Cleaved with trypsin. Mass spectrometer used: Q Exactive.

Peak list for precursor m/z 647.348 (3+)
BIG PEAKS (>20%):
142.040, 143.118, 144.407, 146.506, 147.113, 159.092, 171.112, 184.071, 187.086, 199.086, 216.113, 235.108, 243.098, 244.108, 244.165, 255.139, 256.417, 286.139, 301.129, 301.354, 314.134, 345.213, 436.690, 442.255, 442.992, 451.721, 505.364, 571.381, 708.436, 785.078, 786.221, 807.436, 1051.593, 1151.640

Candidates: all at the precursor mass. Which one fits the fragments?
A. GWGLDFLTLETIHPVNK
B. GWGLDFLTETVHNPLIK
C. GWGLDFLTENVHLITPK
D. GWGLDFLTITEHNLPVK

Candidate C. Matches among the b and y ions: 4 for A, 4 for B, 8 for C and 4 for D.

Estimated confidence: 0.99
Fragment assignments: 147.113 y1, 244.165 y2, 345.213 y3, 571.381 y5, 708.436 y6, 1151.640 y10, 244.108 b2, 301.129 b3, 216.113 a2, 286.139 internal-GLD, 159.092 Imm-W